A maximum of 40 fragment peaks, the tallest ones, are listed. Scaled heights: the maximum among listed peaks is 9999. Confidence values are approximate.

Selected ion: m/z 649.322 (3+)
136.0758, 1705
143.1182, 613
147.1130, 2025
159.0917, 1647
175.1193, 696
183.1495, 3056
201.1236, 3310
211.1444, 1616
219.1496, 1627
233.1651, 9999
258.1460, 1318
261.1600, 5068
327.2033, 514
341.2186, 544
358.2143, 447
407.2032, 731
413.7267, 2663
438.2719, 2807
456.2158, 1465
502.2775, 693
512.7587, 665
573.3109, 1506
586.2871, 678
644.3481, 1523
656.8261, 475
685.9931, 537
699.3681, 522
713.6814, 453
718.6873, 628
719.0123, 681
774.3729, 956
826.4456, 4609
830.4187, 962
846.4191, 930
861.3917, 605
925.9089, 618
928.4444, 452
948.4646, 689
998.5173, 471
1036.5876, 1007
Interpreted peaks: 175.1193 (y(1)) | 502.2775 (y(4)) | 573.3109 (y(5)) | 644.3481 (y(6)) | 998.5173 (y(9)) | 407.2032 (y(7)-NH3^2) | 201.1236 (a(2)) | 258.1460 (a(3)) | 136.0758 (immonium Y) | 159.0917 (immonium W)
Likeliest peptide: DLGAQYAAASPAWAAAQQR
Estimated confidence: 0.90
Calculated mass: 1944.9442 Da | Share of listed intensity explained: 22% | Backbone bonds with an ion: 5 of 18 | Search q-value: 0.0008 | Protein match: AT-rich interactive domain-containing protein 1B (Arid1b, E9Q4N7) | Protein positions: 552-570 | Taxon: Mus musculus | Stretches of unproven order: D1-S10, P11-W13, A16-Q18
Apparently also in the isolation window: LFPLPGYAPPPK (2+), giving 147.1130 (y(1)) | 261.1600 (b(2)) | 341.2186 (y(3)) | 358.2143 (b(3)) | 438.2719 (y(4)) | 826.4456 (y(8)) | 1036.5876 (y(10))

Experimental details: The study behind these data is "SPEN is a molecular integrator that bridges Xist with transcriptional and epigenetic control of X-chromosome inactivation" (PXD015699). Taxon: Mus musculus. Conditions of this sample: material: nuclear extract; extract: GFP-trap immunoprecipitate. Proteins were digested with trypsin. Mass spectrometer Q Exactive HF-X, fragmentation HCD.